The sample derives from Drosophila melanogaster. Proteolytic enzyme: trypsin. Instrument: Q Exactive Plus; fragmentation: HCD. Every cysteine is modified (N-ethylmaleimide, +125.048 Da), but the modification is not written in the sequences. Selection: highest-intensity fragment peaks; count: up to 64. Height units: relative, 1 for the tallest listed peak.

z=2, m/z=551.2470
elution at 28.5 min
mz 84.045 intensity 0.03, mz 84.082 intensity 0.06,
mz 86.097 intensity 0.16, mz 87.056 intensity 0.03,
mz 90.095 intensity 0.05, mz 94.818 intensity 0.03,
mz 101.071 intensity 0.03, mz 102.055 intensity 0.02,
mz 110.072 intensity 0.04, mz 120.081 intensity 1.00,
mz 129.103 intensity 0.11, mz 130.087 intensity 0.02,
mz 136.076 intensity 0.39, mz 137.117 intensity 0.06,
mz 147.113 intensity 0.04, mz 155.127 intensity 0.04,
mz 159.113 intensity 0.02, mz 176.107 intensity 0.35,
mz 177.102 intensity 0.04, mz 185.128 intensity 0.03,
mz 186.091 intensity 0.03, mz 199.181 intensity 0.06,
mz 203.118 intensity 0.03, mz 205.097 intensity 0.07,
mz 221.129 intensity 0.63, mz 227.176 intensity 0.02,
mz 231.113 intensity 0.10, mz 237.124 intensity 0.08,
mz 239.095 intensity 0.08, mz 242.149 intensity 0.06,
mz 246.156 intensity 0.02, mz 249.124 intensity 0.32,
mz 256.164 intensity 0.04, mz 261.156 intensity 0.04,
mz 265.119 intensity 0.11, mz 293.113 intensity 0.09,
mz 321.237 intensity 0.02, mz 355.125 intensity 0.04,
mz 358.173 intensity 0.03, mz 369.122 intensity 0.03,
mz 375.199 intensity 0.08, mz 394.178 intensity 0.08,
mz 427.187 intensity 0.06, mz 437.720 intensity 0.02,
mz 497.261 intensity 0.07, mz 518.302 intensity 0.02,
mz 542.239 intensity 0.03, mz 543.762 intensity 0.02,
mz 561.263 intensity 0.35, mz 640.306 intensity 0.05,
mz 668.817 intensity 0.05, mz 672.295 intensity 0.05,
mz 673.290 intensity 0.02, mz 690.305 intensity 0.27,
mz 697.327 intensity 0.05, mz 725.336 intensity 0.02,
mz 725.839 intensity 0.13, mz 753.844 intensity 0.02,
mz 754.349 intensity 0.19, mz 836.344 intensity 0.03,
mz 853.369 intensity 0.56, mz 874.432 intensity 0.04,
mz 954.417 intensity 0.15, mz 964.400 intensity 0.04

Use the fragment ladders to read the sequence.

Since the precursor at m/z 551.2470 has charge 2+, its neutral mass is 1100.479 Da.

y ladder as read from the C-terminus, with water plus a proton (19.018) as the base:
y1 147.113: +128.095 = K
y2 261.156: +114.043 = N
y3 375.199: +114.043 = N
y 561.263: +186.064 = tentatively W, or A + D, or E + G, order unknown
y 690.305: +129.042 = E
y 853.369: +163.064 = Y
y 954.417: +101.048 = T
Delta (MH+ - last y): 147.07 = F

These steps get as far as FTYE<186.064>NNK, leaving the gaps open.

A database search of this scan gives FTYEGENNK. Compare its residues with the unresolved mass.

Gap 186.064 -> GE (186.064)
Its calculated mass is 1100.477 Da, and the precursor gives 1100.479.

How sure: secure
Matched peaks: y1 = 147.11; y2 = 261.16; y3 = 375.20; y5 = 561.26; y6 = 690.31; y7 = 853.37; y7++ = 427.19; y8 = 954.42; b2 = 249.12; y1-H2O = 129.10; y1-NH3 = 130.09; y3-NH3 = 358.17; y6-H2O = 672.30; y7-NH3 = 836.34; b2-H2O = 231.11; b3-H2O = 394.18; a2 = 221.13; precursor-H2O++ = 542.24; internal TY-CO = 237.12; internal TY = 265.12; internal YE = 293.11; immonium E-H2O = 84.05; immonium K-NH3 = 84.08; immonium N = 87.06; immonium E = 102.06; immonium F = 120.08; immonium Y = 136.08